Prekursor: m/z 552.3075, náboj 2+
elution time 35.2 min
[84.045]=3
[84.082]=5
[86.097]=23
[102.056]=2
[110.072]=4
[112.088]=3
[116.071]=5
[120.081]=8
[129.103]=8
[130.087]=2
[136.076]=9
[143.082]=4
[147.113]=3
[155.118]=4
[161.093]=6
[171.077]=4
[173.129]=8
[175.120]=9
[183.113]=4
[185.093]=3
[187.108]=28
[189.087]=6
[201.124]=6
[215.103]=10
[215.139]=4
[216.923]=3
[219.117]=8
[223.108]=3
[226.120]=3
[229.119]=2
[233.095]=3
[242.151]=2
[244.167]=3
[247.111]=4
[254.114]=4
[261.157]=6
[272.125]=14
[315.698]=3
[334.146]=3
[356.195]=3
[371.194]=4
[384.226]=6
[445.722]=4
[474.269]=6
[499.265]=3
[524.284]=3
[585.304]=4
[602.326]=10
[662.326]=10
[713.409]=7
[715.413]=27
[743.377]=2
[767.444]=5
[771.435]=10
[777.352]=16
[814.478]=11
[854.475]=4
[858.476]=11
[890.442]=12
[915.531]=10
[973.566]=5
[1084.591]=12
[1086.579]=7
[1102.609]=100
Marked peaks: y1+ 147.113, y2+ 261.157, y4+ 474.269, y5+ 602.326, y6+ 715.413, y7+ 814.478, y8+ 915.531, b2+ 189.087, y1-H2O+ 129.103, y1-NH3+ 130.087, y5-NH3+ 585.304, b2-H2O+ 171.077, b3-H2O+ 272.125, b4-H2O+ 371.194, a2+ 161.093, int(IQN) 356.195, immonium Q-NH3 84.045, immonium K-NH3 84.082, immonium L/I 86.097
Call: STTVIQNVNK (confident)
Mods: none
Elemental formula: C46H82N14O17
Monoisotopic mass: 1102.5982 Da
Precursor mass error: +2.0 ppm
Matched intensity: 30%
Backbone bonds with an ion: 7 of 9
From protein: V-type proton ATPase subunit D (ATP6V1D, Q9Y5K8)
Location: 80-89
Neutral mass: 1102.600 Da
Order not shown by the fragments: S1-T2, N7-V8

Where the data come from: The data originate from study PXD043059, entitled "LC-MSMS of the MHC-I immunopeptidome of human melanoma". The specimen is from Homo sapiens. Recorded for this sample: extract: MHC class I immunoprecipitated peptides. Protease digestion: not performed. The mass spectrometer used for acquisition was orbitrap.